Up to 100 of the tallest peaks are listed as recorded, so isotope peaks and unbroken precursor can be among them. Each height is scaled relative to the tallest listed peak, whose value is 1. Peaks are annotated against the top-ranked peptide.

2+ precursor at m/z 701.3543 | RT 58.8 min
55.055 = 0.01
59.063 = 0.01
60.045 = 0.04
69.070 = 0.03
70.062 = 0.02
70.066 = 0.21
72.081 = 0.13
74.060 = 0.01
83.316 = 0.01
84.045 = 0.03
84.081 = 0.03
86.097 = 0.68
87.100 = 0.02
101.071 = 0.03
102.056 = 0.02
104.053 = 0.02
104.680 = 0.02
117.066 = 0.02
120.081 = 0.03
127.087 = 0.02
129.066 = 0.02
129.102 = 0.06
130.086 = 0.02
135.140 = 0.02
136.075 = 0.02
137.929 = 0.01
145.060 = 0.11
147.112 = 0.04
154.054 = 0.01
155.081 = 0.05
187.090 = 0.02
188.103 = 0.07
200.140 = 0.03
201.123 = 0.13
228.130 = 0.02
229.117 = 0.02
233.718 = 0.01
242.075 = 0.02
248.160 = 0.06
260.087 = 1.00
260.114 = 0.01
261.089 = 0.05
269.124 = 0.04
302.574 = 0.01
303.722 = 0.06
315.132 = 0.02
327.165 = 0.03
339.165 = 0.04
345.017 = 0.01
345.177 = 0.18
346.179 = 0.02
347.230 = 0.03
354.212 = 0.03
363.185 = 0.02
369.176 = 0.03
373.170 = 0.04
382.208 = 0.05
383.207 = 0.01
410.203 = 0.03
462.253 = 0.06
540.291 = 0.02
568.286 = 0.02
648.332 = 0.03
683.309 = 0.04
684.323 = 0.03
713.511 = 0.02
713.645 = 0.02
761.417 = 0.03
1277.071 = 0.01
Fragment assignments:
mz,ion
147.112,y1 +K
248.160,y2 +T
347.230,y3 +V
462.253,y4 +D
648.332,y5 +W
761.417,y6 +L
145.060,b2 +SG
260.087,b3 +D
373.170,b4 +I
129.102,y1-H2O
130.086,y1-NH3
242.075,b3-H2O
60.045,a1
117.066,a2
345.177,a4
127.087,int PG-CO
155.081,int PG
201.123,int VT
229.117,int DI
269.124,int PGN
382.208,int IPGN
568.286,int PGNLW
683.309,int PGNLWD
70.066,imm P
72.081,imm V
74.060,imm T
84.081,imm K-NH3
86.097,imm L/I
87.100,imm L/I+i
261.089,b3+i
346.179,a4+i
Call: SGDIPGNLWDVTK
Match confidence: 0.99
Close rivals: none close
PTMs: none; Calculated mass: 1400.6936 Da; Share of listed intensity explained: 79%; Bond coverage: 9 of 12; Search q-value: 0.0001; Measured neutral mass: 1400.694 Da

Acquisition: The sample is from Fructobacillus tropaeoli. Proteins were digested with trypsin. These are HCD spectra acquired on Q Exactive HF.